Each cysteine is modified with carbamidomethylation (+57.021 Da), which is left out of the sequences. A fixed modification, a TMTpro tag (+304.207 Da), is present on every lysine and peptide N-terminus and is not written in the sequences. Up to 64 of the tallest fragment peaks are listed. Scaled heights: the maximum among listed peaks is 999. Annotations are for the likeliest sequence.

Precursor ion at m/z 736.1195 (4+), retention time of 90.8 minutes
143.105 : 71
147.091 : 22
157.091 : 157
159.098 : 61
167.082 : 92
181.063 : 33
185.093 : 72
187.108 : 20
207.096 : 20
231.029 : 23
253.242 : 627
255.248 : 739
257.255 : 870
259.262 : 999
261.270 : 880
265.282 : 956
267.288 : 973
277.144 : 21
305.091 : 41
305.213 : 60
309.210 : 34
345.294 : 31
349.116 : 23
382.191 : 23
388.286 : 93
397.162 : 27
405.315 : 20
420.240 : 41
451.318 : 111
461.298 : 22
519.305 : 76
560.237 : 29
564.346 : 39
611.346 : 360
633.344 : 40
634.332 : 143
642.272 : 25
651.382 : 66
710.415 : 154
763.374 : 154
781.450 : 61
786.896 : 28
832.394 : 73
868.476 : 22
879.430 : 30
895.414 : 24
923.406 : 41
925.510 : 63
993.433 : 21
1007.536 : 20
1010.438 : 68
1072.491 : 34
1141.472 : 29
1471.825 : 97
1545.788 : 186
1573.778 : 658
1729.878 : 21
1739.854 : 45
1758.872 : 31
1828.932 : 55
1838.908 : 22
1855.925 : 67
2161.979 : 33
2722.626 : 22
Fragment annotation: 451.32 [y1] | 611.35 [y2] | 710.42 [y3] | 781.45 [y4] | 868.48 [y5] | 925.51 [y6] | 420.24 [b1] | 519.31 [b2] | 634.33 [b3] | 763.37 [b4] | 923.41 [b5] | 1010.44 [b6] | 1141.47 [b7] | 1573.78 [b8] | 879.43 [b10++] | 1739.85 [b10-H2O] | 1838.91 [b11-H2O] | 1072.49 [b14-NH3++] | 895.41 [a5] | 1545.79 [a8] | 305.09 [int(CGS)] | 651.38 [int(SMK)] | 305.21 [whole tag]
Rank 1: DVDECSMKPSVCGSAVCK, probability 99%
Molecular formula: C103[13C]21H208N26[15N]6O40S4 | Calculated monoisotopic mass: 2940.4635 Da | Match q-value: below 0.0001 | From protein: Vitamin K-dependent protein S (Pros1, A0A8C2LN33) | Taxon: Cricetulus griseus | Precursor neutral mass: 2940.449 Da | Residues the ladder does not order: P9-S10, V11-C12

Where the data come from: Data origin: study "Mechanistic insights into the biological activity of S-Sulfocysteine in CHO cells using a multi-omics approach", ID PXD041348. The sample was sourced from Cricetulus griseus. Sample details: run type: fraction series; strain: CHO-K1 GS; material: cells; extract: tryptic peptides, high pH reversed-phase fraction; fraction: fraction 3. The protease here was trypsin. Instrument for these spectra: timsTOF Pro.